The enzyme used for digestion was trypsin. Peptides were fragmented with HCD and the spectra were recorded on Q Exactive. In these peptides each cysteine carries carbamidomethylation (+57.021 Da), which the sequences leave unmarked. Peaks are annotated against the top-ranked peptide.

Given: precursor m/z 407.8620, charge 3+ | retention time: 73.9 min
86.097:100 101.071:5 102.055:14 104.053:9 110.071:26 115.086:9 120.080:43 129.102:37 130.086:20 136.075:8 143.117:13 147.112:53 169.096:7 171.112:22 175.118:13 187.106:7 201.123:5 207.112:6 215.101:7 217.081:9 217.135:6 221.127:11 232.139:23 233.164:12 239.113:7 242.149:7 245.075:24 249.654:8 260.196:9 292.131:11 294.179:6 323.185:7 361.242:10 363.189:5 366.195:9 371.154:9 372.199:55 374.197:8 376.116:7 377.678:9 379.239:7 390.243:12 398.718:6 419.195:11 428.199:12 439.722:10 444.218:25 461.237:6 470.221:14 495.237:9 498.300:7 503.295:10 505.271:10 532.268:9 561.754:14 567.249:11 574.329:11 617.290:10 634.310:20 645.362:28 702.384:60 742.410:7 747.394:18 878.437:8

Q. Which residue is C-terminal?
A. Lysine, written K.

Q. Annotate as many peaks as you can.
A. imm. L/I at 86.097, imm. E at 102.055, imm. M at 104.053, y1-18 at 129.102, y1-17 at 130.086, y1 at 147.112, a2 at 187.106, b2 at 215.101, y6^2+ at 374.197, int DEM at 376.116, y3 at 390.243, y7^2+ at 439.722, y8-18^2+ at 495.237, y4 at 505.271, y9^2+ at 561.754, y5-17 at 617.290, y5 at 634.310, y6 at 747.394, y7 at 878.437

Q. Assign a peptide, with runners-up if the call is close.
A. VDEMLEDSRK
Match probability: 0.99
Competing matches: -

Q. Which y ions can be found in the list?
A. y1, y3, y4, y5, y6, y7 and y9.

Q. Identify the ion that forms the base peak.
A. Peak m/z 86.097 -> imm. L/I: the immonium ion of leucine or isoleucine.

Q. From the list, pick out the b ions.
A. b2.

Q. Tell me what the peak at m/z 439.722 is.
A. m/z 439.722: y7^2+, the last 7 residues (MLEDSRK), charge 2+.